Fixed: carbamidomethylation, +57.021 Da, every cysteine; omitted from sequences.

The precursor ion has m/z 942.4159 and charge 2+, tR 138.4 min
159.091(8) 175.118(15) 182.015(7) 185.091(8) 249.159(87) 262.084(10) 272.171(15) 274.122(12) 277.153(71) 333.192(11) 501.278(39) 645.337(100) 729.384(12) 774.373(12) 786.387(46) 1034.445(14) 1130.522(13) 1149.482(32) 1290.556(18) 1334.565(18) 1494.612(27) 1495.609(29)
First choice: YLLCNADEMEPNTWK
Match probability: 99%
Modified residues: only the fixed ones
Elemental formula: C82H122N20O27S2
Calculated mass: 1882.8230 Da
Mass error: -3.0 ppm
Explained intensity: 70%
Species: Pseudomonas aeruginosa
Observed mass: 1882.817 Da
Order taken from the database: Y1-L2, N5-A6, E8-M9, P11-T13, W14-K15
Labelled peaks:
159.091(8)[Imm-W] 175.118(15)[none] 182.015(7)[none] 185.091(8)[none] 249.159(87)[a2] 262.084(10)[none] 272.171(15)[none] 274.122(12)[int. LC] 277.153(71)[b2] 333.192(11)[y2] 501.278(39)[none] 645.337(100)[y5] 729.384(12)[none] 774.373(12)[y6] 786.387(46)[none] 1034.445(14)[y8] 1130.522(13)[none] 1149.482(32)[y9] 1290.556(18)[none] 1334.565(18)[y11] 1494.612(27)[y12] 1495.609(29)[y12 13C]

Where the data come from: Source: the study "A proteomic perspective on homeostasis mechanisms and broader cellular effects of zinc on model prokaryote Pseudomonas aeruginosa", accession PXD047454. The origin of the sample is Pseudomonas aeruginosa PAO1. The sample: material: cells; medium: M9 minimal medium; time: 16 h (mid-log phase). Cleaved with trypsin. Instrument | Q Exactive.